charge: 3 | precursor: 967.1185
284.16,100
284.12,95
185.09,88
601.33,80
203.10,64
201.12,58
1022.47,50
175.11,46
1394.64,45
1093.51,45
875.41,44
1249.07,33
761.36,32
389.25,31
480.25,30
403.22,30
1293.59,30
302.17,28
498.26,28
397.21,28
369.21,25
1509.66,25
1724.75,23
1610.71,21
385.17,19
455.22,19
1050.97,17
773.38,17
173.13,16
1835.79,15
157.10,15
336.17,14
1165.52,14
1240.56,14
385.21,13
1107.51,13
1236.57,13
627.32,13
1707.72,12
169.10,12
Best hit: TTVTPADLTFQNTDTGE[Methyl]AFNC[Carbamidomethyl]PDNKK
P(correct): 90%
PTMs: methylation on E17 and carbamidomethylation on C21
Source protein: Hypothetical lipoprotein (Fjoh_2510, A5FGY9)
Location: 177-202
Neutral mass: 2898.334 Da
Residues whose order the peaks leave open: P5-D7, T9-Q11, P22-D23, N24-K26
Peak labels: 169.10 -> internal PA, 173.13 -> internal TV-CO, 175.11 -> a2, 185.09 -> b2-H2O, 201.12 -> internal TV, 203.10 -> b2, 284.12 -> internal PAD, 284.16 -> b3-H2O, 302.17 -> b3, 369.21 -> internal VTPA, 385.17 -> internal TPAD, 385.21 -> b4-H2O, 389.25 -> y3, 397.21 -> internal PADL, 403.22 -> b4, 455.22 -> internal PDNK, 498.26 -> internal PADLT, 601.33 -> y5, 761.36 -> y6, 875.41 -> y7, 1022.47 -> y8, 1050.97 -> y18++, 1093.51 -> y9, 1107.51 -> y19++, 1236.57 -> y10, 1240.56 -> y22-NH3++, 1249.07 -> y22++, 1293.59 -> y11, 1394.64 -> y12, 1509.66 -> y13, 1610.71 -> y14, 1707.72 -> y15-NH3, 1724.75 -> y15, 1835.79 -> y16-NH3

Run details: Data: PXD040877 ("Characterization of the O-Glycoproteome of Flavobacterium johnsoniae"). Sample from Flavobacterium johnsoniae UW101. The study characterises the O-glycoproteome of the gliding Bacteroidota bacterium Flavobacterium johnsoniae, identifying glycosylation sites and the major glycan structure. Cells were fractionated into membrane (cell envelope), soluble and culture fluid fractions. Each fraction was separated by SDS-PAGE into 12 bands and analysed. Digestion was done with trypsin. The spectra were recorded on Orbitrap Fusion Lumos.